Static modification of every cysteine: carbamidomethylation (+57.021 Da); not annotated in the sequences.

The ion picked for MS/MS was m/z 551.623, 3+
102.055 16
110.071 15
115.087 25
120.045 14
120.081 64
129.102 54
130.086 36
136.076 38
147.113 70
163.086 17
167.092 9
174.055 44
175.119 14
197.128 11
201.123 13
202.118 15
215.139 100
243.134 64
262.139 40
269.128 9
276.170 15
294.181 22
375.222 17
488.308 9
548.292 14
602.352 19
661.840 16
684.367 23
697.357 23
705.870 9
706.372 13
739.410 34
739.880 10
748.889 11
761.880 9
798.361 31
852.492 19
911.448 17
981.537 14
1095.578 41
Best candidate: IEASR[+0.9840]NELHNLLDK (prob. 0.80); or IEASRN[+0.9840]ELHNLLDK (prob. 0.15)
From protein: ADP-ribosylation factor-like protein 8B (ARL8B, Q9NVJ2); Position in protein: 104-117; Taxon: Homo sapiens
Fragment annotation (first sequence): 102.055 = Imm-E; 110.071 = Imm-H; 129.102 = y1-H2O; 130.086 = y1-NH3; 147.113 = y1; 215.139 = a2; 243.134 = b2; 262.139 = y2; 375.222 = y3; 488.308 = y4; 548.292 = y9++; 602.352 = y5; 661.840 = y11-NH3++; 697.357 = y12-NH3++; 705.870 = y12++; 706.372 = y12++ iso1; 739.410 = y6; 761.880 = y13-NH3++; 852.492 = y7; 981.537 = y8; 1095.578 = y9

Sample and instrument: Taxonomy: Homo sapiens. Experimental condition: material: saliva; clinical group: healthy; fraction: 6. The enzyme used for digestion was trypsin. Frag. method: HCD.